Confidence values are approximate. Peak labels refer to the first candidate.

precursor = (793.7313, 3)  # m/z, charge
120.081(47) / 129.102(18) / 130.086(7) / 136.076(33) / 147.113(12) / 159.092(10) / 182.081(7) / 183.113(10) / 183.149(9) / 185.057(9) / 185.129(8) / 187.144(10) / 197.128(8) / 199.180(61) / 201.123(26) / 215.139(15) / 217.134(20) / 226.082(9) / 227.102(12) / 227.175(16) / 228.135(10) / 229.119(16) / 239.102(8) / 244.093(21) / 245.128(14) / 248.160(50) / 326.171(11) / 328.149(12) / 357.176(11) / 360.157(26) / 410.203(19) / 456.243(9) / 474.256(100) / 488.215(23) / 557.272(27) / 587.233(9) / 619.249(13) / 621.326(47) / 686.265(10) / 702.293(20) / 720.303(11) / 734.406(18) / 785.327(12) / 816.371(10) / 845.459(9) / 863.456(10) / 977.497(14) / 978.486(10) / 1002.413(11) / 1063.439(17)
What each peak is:
y1 +K 147.113
y2 +T 248.160
y4 +PE 474.256
y5 +F 621.326
y6 +I 734.406
y7 +E 863.456
y8 +N 977.497
b2 +II 227.175
y1-H2O 129.102
y1-NH3 130.086
y4-H2O 456.243
y4-NH3++ 229.119
a2 199.180
TI-CO internal 187.144
TI-H2O internal 197.128
TI internal 215.139
PF-CO internal 217.134
PE internal 227.102
LN internal 228.135
DQ internal 244.093
PF internal 245.128
PET internal 328.149
LNE internal 357.176
PFD internal 360.157
PFDQ internal 488.215
PFDQMT internal 720.303
Imm-F 120.081
Rank 1: IIPFDQMTIDDLNEIFPETK [fairly high]
Mods: none
Matched intensity: 67%
Bond coverage: 8 of 19
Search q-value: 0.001
Organism: Mus musculus
Neutral mass: 2378.172 Da
Order not fixed by the main ion series: P3-L12, P17-E18

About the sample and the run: This one is from Mus musculus. Sample conditions: material: kidney mitochondrial membranes; genotype: wild type; health: healthy; time: age 4-5 weeks. Enzyme: trypsin. Tandem mass spectra were obtained on Q Exactive HF by means of HCD fragmentation.